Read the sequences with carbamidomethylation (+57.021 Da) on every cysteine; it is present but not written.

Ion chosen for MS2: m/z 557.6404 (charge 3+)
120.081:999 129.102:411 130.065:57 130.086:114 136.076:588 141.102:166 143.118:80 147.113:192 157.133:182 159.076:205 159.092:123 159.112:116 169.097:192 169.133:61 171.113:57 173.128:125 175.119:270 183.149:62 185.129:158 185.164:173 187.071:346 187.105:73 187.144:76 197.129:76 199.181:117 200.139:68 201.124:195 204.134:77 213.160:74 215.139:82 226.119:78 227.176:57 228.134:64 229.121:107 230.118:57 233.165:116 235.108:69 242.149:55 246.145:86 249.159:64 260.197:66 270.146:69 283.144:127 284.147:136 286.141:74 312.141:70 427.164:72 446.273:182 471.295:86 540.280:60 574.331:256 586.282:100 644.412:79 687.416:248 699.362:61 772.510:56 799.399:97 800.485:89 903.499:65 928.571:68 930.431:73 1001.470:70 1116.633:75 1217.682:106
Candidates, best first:
1) DAVPATSTQILQGITR - confident
Modified residues: none
Chemical formula: C71H123N21O25
Theoretical neutral mass: 1669.8999 Da
Matched intensity: 22%
Backbone bonds with an ion: 8 of 15
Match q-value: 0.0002
Measured neutral mass: 1669.899 Da
Order taken from the database: D1-A2, P4-A5, S7-I10, G13-T15
Identified fragments:
159.076 a2
175.119 y1
187.071 b2
270.146 int(PAT)
286.141 b3
446.273 y4
574.331 y5
586.282 int(PATSTQ)
687.416 y6
1116.633 y10
1217.682 y11

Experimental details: Enzyme used for proteolysis: trypsin. Mass spectrometer: Q Exactive HF. Fragmentation method: HCD.